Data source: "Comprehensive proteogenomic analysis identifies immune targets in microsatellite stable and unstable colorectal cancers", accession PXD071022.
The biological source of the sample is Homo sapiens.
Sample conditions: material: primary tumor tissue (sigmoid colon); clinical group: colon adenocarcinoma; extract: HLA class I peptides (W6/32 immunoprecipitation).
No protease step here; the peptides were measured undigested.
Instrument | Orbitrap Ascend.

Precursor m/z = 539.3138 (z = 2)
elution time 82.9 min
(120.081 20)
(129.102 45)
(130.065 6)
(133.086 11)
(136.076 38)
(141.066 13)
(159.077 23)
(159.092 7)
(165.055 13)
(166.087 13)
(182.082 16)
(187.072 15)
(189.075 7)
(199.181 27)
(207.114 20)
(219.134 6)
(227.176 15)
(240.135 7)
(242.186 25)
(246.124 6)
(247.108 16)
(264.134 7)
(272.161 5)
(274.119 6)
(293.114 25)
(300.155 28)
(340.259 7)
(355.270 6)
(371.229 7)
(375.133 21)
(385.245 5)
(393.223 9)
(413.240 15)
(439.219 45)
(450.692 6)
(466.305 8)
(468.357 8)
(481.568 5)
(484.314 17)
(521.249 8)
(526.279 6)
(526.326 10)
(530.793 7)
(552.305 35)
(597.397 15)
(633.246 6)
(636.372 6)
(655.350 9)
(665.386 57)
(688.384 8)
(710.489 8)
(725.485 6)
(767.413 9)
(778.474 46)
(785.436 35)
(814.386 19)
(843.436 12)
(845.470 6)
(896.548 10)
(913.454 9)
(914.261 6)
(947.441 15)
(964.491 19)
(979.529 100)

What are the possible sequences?
GEIIILKEY (confidence 0.99)

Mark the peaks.
- y1, 182.082
- y3, 439.219
- y4, 552.305
- y5, 665.386
- y6, 778.474
- b2, 187.072
- b3, 300.155
- b4, 413.240
- b5, 526.326
- b8, 896.548
- y2-H2O, 293.114
- a2, 159.077
- a3, 272.161
- a4, 385.245
- internal III, 340.259
- internal ILK, 355.270
- internal LKE, 371.229
- internal IILK, 468.357
- internal ILKE, 484.314
- imm. Y, 136.076

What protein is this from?
SH3 domain-containing protein 19 (SH3D19, Q5HYK7), residues 595 to 603.

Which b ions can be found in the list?
b2, b3, b4, b5 and b8.

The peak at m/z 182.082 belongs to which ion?
Identity of m/z 182.082: y1 - the last residue (Y), charge 1+.